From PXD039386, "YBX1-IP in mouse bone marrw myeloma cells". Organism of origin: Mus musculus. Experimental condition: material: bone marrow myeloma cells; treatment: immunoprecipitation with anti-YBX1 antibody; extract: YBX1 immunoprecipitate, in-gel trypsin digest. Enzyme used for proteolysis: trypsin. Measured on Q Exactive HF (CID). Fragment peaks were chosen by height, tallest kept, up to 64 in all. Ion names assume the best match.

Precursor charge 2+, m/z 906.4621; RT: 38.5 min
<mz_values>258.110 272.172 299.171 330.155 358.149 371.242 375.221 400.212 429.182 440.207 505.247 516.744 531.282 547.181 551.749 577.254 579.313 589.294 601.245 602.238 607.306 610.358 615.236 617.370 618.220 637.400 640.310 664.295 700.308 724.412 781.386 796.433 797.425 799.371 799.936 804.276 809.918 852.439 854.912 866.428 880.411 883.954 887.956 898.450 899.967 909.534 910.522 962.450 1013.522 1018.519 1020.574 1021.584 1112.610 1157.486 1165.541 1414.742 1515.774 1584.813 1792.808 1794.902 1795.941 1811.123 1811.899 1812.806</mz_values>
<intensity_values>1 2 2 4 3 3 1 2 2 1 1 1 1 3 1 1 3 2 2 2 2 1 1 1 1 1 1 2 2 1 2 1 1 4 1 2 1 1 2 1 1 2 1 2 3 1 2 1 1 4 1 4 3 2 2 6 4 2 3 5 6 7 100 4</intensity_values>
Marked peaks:
375.221	y3
579.313	y5
1013.522	y9
1112.610	y10
358.149	b2
429.182	b3
601.245	b5
700.308	b6
799.371	b7
962.450	b8
551.749	b10-H2O²⁺
330.155	a2
1811.899	prec
First choice: [Carbamidomethyl]-HYAGDVVYSAIGFIDK [outside chance, 20%]; alternatively H[Carbamidomethyl]YAGDVVYSAIGFIDK [outside chance, 20%]